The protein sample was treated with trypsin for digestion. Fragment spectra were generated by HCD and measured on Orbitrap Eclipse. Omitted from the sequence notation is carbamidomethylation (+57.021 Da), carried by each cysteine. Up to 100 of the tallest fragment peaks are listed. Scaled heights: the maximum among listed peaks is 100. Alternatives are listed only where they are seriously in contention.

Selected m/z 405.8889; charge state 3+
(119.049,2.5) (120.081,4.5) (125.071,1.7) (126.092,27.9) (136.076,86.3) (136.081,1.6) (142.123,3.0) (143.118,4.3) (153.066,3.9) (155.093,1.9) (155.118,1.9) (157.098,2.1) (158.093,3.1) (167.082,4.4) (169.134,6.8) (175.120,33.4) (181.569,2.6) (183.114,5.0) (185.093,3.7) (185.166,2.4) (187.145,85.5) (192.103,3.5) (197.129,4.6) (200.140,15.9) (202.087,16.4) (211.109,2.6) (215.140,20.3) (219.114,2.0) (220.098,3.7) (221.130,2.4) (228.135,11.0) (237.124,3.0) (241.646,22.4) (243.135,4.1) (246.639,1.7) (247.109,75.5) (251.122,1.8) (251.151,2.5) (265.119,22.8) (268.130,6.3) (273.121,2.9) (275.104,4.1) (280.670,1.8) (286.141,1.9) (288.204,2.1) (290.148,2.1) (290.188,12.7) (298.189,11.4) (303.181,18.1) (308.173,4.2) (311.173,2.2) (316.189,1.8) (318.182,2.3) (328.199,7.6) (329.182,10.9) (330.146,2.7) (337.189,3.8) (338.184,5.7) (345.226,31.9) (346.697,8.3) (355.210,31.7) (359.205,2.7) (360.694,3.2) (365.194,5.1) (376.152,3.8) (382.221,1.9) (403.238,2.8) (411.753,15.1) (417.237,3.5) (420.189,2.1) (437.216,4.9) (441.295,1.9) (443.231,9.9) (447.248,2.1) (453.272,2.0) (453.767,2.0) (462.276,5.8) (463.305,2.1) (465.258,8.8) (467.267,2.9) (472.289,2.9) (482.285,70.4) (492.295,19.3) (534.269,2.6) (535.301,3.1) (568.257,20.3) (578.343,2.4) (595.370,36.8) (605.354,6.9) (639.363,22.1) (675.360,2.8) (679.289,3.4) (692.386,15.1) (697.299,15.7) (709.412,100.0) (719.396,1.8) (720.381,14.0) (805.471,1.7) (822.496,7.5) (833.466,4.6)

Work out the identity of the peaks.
{"126.09": "K(ac)-NH3 immonium", "136.08": "Y immonium", "143.12": "K(ac) immonium", "158.09": "y1-NH3", "175.12": "y1", "187.15": "internal TI-CO", "197.13": "internal TI-H2O", "200.14": "internal IN-CO", "215.14": "internal TI", "228.14": "internal IN", "241.65": "y3^2", "251.15": "internal LH", "265.12": "a2", "275.10": "b2-H2O", "298.19": "y4^2", "308.17": "internal HK(ac)", "311.17": "internal TIN-H2O", "328.20": "y2-NH3", "329.18": "internal TIN", "345.23": "y2", "346.70": "y5-NH3^2", "355.21": "y5^2", "365.19": "internal NLH", "376.15": "b3-H2O", "403.24": "y6-NH3^2", "411.75": "y6^2", "453.27": "y7-H2O^2", "453.77": "y7-NH3^2", "462.28": "y7^2", "465.26": "y3-NH3", "482.29": "y3", "535.30": "y8-NH3^2", "578.34": "y4-NH3", "595.37": "y4", "692.39": "y5-NH3", "709.41": "y5", "805.47": "y6-NH3", "822.50": "y6"}

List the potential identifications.
EYTINLHK(ac)R
Assignment confidence: secure, 99%
Alternatives: none close

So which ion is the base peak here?
The signal at m/z 709.412 is annotated y5: the last 5 residues (NLHKR), charge 1+.

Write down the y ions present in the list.
y1, y2, y3, y4, y5, y6 and y7.

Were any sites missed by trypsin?
No.